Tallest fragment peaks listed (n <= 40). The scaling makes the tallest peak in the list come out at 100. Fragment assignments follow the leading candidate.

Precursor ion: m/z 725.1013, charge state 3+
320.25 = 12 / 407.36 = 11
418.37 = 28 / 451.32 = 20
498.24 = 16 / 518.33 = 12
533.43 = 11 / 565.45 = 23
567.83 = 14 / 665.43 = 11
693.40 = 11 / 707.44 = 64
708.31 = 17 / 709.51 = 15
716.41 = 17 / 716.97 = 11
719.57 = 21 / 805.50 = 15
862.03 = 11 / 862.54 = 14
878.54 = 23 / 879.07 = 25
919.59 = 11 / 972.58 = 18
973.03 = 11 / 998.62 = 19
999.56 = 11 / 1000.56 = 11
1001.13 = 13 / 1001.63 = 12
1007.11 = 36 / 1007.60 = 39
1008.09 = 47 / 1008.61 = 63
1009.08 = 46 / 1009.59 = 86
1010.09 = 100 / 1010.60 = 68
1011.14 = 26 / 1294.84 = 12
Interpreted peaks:
b(1) 418.37
y(11)²⁺ 878.54
b(2) 565.45
y(1) 451.32
b(11)²⁺ 862.03
Likeliest peptide: [TMTpro]-LFSGPNAANNK[TMTpro]K[TMTpro] [fairly high]
Chemical formula: C79[13C]21H164N20[15N]6O26
Precursor mass error: -0.7 ppm
Intensity explained: 10%
Cleavages seen: 3 of 11
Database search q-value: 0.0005
Protein match: Spermatid perinuclear RNA-binding protein (STRBP, Q96SI9)
Organism: Homo sapiens
Stretches of unproven order: S3-K11

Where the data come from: The specimen is from Homo sapiens. Ramos cells treated with competitors (50 µM, 3 h) then alkyne probes (10 µM, 1 h); lysate click-conjugated to biotin-azide, streptavidin-enriched, on-bead trypsin digest, TMT labelled, fractionated; C18 nanoLC, Orbitrap MS3-based TMT quantification. Recorded for this sample: strain: Ramos; material: cells; extract: streptavidin enrichment of probe-labelled proteins (protein-directed ABPP); method: TMT multiplex, MS3, Orbitrap; multiplexed conditions: DMSO or competitors FWG-1A, FWG-1B, FWG-2A, FWG-2B (50 µM, 3 h) followed by alkyne probes FWG-3A, FWG-3B, FWG-4A, FWG-4B (10 µM, 1 h); fraction: 02. Protein digestion was performed with trypsin. Fragmentation method: CID. Fragment m/z values are accurate only to about 0.5.